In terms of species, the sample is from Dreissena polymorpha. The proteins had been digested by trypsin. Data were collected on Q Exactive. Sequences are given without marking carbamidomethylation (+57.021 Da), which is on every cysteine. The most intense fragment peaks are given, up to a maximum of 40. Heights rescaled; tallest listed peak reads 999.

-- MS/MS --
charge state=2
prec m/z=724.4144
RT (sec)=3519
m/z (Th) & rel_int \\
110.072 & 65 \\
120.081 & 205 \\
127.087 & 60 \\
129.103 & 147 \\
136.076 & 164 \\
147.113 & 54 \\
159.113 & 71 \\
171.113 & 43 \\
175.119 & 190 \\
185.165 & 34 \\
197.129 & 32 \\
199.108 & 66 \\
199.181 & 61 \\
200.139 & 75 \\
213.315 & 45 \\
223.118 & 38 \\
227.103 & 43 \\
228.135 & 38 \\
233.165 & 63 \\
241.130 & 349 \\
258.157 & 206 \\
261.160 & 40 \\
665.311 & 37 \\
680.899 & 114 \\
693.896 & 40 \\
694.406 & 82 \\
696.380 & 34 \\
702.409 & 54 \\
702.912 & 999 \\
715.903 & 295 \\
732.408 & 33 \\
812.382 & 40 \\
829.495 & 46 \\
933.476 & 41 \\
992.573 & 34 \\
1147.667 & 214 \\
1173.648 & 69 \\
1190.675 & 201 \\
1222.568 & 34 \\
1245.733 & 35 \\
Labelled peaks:
m/z 175.119: y1
m/z 992.573: y7
m/z 1190.675: y9
m/z 258.157: b2
m/z 829.495: b7
m/z 1173.648: y9-17
m/z 241.130: b2-17
m/z 715.903: prec-17^2
m/z 120.081: imm F
Peptide: TRPTFILCK(+43.01)LR (prob. 0.90)
Mods: carbamylation on K9
Elemental formula: C64H110N20O16S
Calculated mass: 1446.8129 Da
Error: +0.9 ppm
Intensity explained: 36%
Bonds covered: 4 of 10
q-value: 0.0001
Protein match: Transglutaminase-like domain-containing protein (DPMN_165243, A0A9D4EVQ6)
Neutral mass: 1446.814 Da
Order taken from the database: T1-R2, P3-T4, F5-L7, C8-L10